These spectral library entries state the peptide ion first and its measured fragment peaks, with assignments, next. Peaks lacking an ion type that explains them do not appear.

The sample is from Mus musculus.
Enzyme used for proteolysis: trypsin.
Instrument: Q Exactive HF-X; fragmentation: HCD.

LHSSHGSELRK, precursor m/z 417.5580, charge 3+
m/z 110.072 intensidad 1000 immonium H;
m/z 129.103 intensidad 710 y1-H2O+;
m/z 251.150 intensidad 492 b2+;
m/z 379.863 intensidad 443 y10+++;
m/z 500.762 intensidad 297 y9++;
m/z 689.396 intensidad 262 y6+;
m/z 569.292 intensidad 259 y10++;
m/z 147.113 intensidad 248 y1+;
m/z 225.099 intensidad 246 internal-HS;
m/z 223.156 intensidad 187 a2+;
m/z 632.373 intensidad 154 y5+;
m/z 312.128 intensidad 86 internal-HSS
Confidence: very high, 99%

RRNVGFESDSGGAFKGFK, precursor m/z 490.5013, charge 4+
m/z 531.260 intensidad 1000 b9++;
m/z 147.113 intensidad 862 y1+;
m/z 631.797 intensidad 346 b12++;
m/z 626.364 intensidad 295 y5+;
m/z 430.230 intensidad 248 b7++;
m/z 351.202 intensidad 246 y3+;
m/z 697.398 intensidad 199 y6+;
m/z 754.426 intensidad 182 y7+;
m/z 811.444 intensidad 157 y8+;
m/z 740.849 intensidad 102 b14++;
m/z 365.710 intensidad 100 b6++;
m/z 276.170 intensidad 97 y2-H2O+;
m/z 377.715 intensidad 92 y7++
Confidence: very high, 99%

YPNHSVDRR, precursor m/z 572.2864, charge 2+
m/z 175.119 intensidad 1000 y1+;
m/z 563.777 intensidad 683 precursor-NH3++;
m/z 331.220 intensidad 647 y2+;
m/z 813.353 intensidad 329 b7+;
m/z 490.754 intensidad 312 y8++;
m/z 482.242 intensidad 217 y8-NH3++;
m/z 433.714 intensidad 169 y7-NH3++;
m/z 442.229 intensidad 168 y7++;
m/z 112.087 intensidad 149 immonium R-NH3;
m/z 136.076 intensidad 144 immonium Y;
m/z 969.455 intensidad 130 b8+;
m/z 385.206 intensidad 127 y6++;
m/z 313.212 intensidad 115 y2-H2O+;
m/z 233.128 intensidad 103 a2+;
m/z 110.072 intensidad 98 immonium H
Confidence: very high, 99%

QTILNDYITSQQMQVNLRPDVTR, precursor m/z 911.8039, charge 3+
m/z 1139.571 intensidad 1000 y19++;
m/z 886.956 intensidad 970 y15++;
m/z 1196.115 intensidad 746 y20++;
m/z 1025.030 intensidad 682 y17++;
m/z 943.500 intensidad 643 y16++;
m/z 905.807 intensidad 569 precursor-H2O+++;
m/z 1082.545 intensidad 524 y18++;
m/z 375.235 intensidad 423 y3+;
m/z 230.114 intensidad 401 b2+;
m/z 325.187 intensidad 400 b3-H2O+;
m/z 212.103 intensidad 395 b2-H2O+;
m/z 836.432 intensidad 387 y14++;
m/z 1252.653 intensidad 362 y21++;
m/z 343.198 intensidad 256 b3+;
m/z 668.326 intensidad 256 b6-NH3+;
m/z 587.315 intensidad 138 y5+;
m/z 792.917 intensidad 122 y13++;
m/z 439.258 intensidad 122 b4-NH3+;
m/z 202.119 intensidad 120 a2+;
m/z 326.174 intensidad 118 b3-NH3+;
m/z 343.159 intensidad 114 internal-LND;
m/z 667.341 intensidad 92 b6-H2O+;
m/z 728.887 intensidad 89 y12++;
m/z 438.272 intensidad 86 b4-H2O+;
m/z 213.086 intensidad 74 b2-NH3+;
m/z 1303.165 intensidad 68 y22++;
m/z 228.134 intensidad 64 internal-LN;
m/z 553.304 intensidad 56 b5-NH3+;
m/z 552.315 intensidad 54 b5-H2O+;
m/z 664.860 intensidad 52 y11++
Confidence: very high, 99%

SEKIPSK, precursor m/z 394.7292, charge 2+
m/z 129.103 intensidad 1000 y1-H2O+;
m/z 84.081 intensidad 605 immonium K-NH3;
m/z 331.198 intensidad 603 y3+;
m/z 147.113 intensidad 558 y1+;
m/z 189.087 intensidad 427 a2+;
m/z 70.066 intensidad 339 immonium P;
m/z 130.087 intensidad 279 y1-NH3+;
m/z 86.097 intensidad 243 immonium L/I;
m/z 217.082 intensidad 180 b2+;
m/z 458.263 intensidad 172 b4+;
m/z 444.284 intensidad 143 y4+;
m/z 572.377 intensidad 141 y5+;
m/z 84.045 intensidad 119 immonium E-H2O;
m/z 234.145 intensidad 76 y2+;
m/z 440.249 intensidad 39 b4-H2O+;
m/z 554.366 intensidad 26 y5-H2O+
Confidence: very high, 99%

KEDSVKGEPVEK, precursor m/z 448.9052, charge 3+
m/z 129.102 intensidad 1000 y1-H2O+;
m/z 358.190 intensidad 456 y3-NH3+;
m/z 147.113 intensidad 293 y1+;
m/z 472.278 intensidad 236 y4+;
m/z 443.231 intensidad 220 precursor-NH3+++;
m/z 130.087 intensidad 191 y1-NH3+;
m/z 658.340 intensidad 186 y6+;
m/z 258.145 intensidad 138 b2+;
m/z 276.155 intensidad 109 y2+;
m/z 240.134 intensidad 109 b2-H2O+;
m/z 608.803 intensidad 91 y11++;
m/z 600.298 intensidad 78 y11-NH3++;
m/z 786.425 intensidad 60 y7+;
m/z 559.266 intensidad 54 b5+;
m/z 544.281 intensidad 53 y10++;
m/z 535.286 intensidad 39 b10++
Confidence: very high, 99%